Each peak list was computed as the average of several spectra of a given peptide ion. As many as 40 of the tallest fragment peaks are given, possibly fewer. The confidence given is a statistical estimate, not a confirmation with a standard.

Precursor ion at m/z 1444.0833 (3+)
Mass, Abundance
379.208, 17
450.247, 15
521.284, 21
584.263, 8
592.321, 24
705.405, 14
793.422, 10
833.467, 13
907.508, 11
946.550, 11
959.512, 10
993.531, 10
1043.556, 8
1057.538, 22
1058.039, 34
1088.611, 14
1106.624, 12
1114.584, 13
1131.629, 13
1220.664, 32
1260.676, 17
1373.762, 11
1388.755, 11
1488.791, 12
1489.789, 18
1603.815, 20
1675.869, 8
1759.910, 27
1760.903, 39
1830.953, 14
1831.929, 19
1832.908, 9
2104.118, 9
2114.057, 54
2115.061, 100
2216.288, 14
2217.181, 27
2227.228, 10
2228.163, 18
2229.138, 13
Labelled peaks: y3 at 379.208, y4 at 450.247, y5 at 521.284, y6 at 592.321, y7 at 705.405, y8 at 833.467, y9 at 946.550, y11 at 1131.629, y12 at 1260.676, y13 at 1373.762, y14 at 1488.791, y15 at 1603.815, y17 at 1759.910, y18 at 1830.953, y20 at 2114.057, y20++ at 1057.538, b8 at 793.422, b10 at 993.531, b11 at 1106.624, b12 at 1220.664, b14 at 1388.755, b15 at 1489.789, b17 at 1675.869, b19++ at 959.512, b21 at 2104.118, b22 at 2217.181, y11-NH3 at 1114.584, y34-NH3++ at 1760.903, b11-H2O at 1088.611, b21-H2O++ at 1043.556, y20++ isotope at 1058.039, y18 isotope at 1831.929, y18 2nd isotope at 1832.908, y20 isotope at 2115.061
Assignment: TITPATHAISINPATGEQ[Deamidated]LSVLPWAGVDDIENALQLAAAGFR
Certainty: 0.95
Also possible: TITPATHAISIN[Deamidated]PATGEQLSVLPWAGVDDIENALQLAAAGFR [0.05]
Formula: C193H305N51O62
Calculated mass: 4329.2281 Da
Intensity explained: 90%
Cleavages seen: 24 of 41

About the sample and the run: The sample derives from Escherichia coli. Fragment ions were generated by HCD.